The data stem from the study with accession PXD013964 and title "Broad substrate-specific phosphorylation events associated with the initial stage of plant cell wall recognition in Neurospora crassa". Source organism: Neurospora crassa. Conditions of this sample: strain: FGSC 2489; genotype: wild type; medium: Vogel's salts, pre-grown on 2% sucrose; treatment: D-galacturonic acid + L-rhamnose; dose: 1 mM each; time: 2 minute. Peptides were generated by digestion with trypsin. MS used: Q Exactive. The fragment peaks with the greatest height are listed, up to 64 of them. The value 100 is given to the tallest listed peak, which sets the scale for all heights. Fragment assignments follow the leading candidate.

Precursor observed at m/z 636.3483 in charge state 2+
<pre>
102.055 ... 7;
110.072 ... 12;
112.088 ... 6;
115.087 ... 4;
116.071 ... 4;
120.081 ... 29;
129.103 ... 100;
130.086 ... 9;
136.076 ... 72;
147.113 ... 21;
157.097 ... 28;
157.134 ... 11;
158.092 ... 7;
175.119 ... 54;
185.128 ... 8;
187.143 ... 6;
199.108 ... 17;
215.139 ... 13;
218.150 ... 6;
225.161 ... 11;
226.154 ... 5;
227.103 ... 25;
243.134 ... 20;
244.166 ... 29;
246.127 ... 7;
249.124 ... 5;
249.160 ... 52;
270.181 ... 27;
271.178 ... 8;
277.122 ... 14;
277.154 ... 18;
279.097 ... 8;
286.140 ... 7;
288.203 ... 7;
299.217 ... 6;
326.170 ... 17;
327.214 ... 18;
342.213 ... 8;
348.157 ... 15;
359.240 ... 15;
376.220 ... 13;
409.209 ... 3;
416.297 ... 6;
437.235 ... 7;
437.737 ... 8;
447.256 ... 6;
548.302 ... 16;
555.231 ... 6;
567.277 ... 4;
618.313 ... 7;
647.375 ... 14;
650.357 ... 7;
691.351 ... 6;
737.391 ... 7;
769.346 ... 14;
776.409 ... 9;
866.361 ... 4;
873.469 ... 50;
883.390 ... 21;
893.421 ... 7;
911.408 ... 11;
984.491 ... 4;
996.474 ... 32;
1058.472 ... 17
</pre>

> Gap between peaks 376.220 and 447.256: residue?
It works out to 71.036, which fits alanine (A) (residue mass 71.037).

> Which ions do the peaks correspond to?
147.11 [y1 +K] | 218.15 [y2 +A] | 376.22 [y4 +SA] | 447.26 [y5 +A] | 548.30 [y6 +T] | 647.38 [y7 +V] | 776.41 [y8 +E] | 873.47 [y9 +P] | 437.24 [y9++] | 157.10 [b2 +GV] | 270.18 [b3 +L] | 130.09 [y1-NH3] | 271.18 [y3-H2O] | 984.49 [y10-H2O] | 129.10 [a2] | 326.17 [int. PEV] | 102.06 [immonium E] | 437.74 [y9++ 13C]

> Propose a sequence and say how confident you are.
GVLEPEVTASAAK, probability 0.99

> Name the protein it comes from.
Uncharacterized protein (NCU01807, Q1K541), residues 224 to 236.

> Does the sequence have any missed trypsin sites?
No missed sites.

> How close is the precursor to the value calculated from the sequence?
Theoretical m/z 636.3457; mass error +4.1 ppm.